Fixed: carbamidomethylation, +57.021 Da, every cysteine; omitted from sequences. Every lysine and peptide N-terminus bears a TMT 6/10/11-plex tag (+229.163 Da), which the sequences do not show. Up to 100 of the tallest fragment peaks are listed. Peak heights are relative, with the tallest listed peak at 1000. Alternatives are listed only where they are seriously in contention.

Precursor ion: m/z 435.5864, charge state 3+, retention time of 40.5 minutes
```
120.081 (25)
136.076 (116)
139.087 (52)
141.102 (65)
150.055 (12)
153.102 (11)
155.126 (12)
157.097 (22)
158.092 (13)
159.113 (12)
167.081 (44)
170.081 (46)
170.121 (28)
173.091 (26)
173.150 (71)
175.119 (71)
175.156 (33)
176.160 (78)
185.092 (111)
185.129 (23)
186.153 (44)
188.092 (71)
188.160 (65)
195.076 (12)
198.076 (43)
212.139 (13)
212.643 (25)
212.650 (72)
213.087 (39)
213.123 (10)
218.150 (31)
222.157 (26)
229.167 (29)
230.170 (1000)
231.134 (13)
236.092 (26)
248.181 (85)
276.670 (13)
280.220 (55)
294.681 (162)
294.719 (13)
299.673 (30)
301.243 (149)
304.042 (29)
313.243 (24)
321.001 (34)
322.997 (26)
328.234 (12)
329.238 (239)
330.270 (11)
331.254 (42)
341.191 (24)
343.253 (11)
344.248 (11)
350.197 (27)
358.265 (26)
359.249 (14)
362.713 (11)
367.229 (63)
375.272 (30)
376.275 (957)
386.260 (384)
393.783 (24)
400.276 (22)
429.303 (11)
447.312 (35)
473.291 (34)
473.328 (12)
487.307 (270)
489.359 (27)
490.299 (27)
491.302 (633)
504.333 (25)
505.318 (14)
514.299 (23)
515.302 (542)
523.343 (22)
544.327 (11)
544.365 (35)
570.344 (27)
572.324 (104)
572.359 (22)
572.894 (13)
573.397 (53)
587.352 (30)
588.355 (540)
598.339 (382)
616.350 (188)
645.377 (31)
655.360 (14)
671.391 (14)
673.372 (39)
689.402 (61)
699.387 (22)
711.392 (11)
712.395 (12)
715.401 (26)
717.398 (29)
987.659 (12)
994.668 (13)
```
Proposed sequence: VGETTPDK
Chance of being right: 99%
Formula: C51[13C]8H99N11[15N]2O19 | Calculated monoisotopic mass: 1303.7389 Da | Precursor error: -1.2 ppm | Explained intensity: 70% | Bond coverage: 7 of 7 | From protein: NADH dehydrogenase [ubiquinone] flavoprotein 2, mitochondrial (Ndufv2, Q9D6J6) | Residues: 159-166 | Species: Mus musculus | Neutral mass: 1303.737 Da | Order taken from the database: none
Annotation: 185.09 internal PD-CO; 213.09 internal PD; 230.17 cleaved tag; 294.68 y3(2+); 301.24 a1; 329.24 b1; 358.27 a2; 359.25 y1-NH3; 376.28 y1; 386.26 b2; 473.29 y2-H2O; 487.31 a3; 491.30 y2; 515.30 b3; 570.34 y3-H2O; 588.36 y3; 598.34 b4-H2O; 616.35 b4; 671.39 y4-H2O; 689.40 y4; 699.39 b5-H2O; 717.40 b5

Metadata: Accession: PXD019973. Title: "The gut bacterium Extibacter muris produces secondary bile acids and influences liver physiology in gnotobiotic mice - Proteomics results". Origin (species): Mus musculus. Sample details: material: liver. Digestion enzyme: trypsin. For these measurements the instrument was Q Exactive HF.